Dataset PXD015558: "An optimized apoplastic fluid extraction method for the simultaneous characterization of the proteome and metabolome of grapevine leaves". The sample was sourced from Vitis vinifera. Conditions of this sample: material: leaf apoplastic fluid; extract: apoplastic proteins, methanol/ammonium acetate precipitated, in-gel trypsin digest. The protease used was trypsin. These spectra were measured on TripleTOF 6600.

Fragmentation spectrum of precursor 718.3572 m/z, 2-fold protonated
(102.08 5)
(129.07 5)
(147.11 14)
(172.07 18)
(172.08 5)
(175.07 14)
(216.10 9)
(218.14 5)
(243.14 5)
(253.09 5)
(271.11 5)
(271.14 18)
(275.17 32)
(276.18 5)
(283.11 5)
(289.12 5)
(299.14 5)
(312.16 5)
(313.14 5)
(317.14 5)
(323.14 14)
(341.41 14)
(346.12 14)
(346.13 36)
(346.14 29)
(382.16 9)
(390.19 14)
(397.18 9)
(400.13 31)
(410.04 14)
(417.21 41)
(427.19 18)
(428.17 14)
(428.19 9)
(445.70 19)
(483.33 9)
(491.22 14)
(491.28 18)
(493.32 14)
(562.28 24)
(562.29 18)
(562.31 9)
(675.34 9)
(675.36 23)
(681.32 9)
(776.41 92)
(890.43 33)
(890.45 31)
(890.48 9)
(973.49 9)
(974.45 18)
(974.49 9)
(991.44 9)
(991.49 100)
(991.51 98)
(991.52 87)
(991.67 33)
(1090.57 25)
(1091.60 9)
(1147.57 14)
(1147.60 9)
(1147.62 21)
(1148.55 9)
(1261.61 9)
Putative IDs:
#1 SSNGVTNTLATDGAK: 99%
Cleavages seen: 12 of 14; Order not fixed by the main ion series: A10-T11
Fragment assignments:
(102.08 5) <?>
(129.07 5) <?>
(147.11 14) <y1>
(172.07 18) <?>
(172.08 5) <?>
(175.07 14) <b2>
(216.10 9) <?>
(218.14 5) <y2>
(243.14 5) <?>
(253.09 5) <?>
(271.11 5) <b3-H2O>
(271.14 18) <int NGV>
(275.17 32) <y3>
(276.18 5) <y3+i>
(283.11 5) <?>
(289.12 5) <b3>
(299.14 5) <?>
(312.16 5) <?>
(313.14 5) <?>
(317.14 5) <?>
(323.14 14) <?>
(341.41 14) <?>
(346.12 14) <?>
(346.13 36) <?>
(346.14 29) <b4>
(382.16 9) <?>
(390.19 14) <y4>
(397.18 9) <?>
(400.13 31) <?>
(410.04 14) <?>
(417.21 41) <?>
(427.19 18) <b5-H2O>
(428.17 14) <b5-NH3>
(428.19 9) <b5-H2O+i>
(445.70 19) <?>
(483.33 9) <?>
(491.22 14) <?>
(491.28 18) <?>
(493.32 14) <?>
(562.28 24) <y6>
(562.29 18) <?>
(562.31 9) <?>
(675.34 9) <?>
(675.36 23) <y7>
(681.32 9) <?>
(776.41 92) <y8>
(890.43 33) <?>
(890.45 31) <y9>
(890.48 9) <?>
(973.49 9) <y10-H2O>
(974.45 18) <?>
(974.49 9) <y10-NH3>
(991.44 9) <?>
(991.49 100) <?>
(991.51 98) <y10>
(991.52 87) <?>
(991.67 33) <?>
(1090.57 25) <y11>
(1091.60 9) <?>
(1147.57 14) <?>
(1147.60 9) <y12>
(1147.62 21) <?>
(1148.55 9) <?>
(1261.61 9) <y13>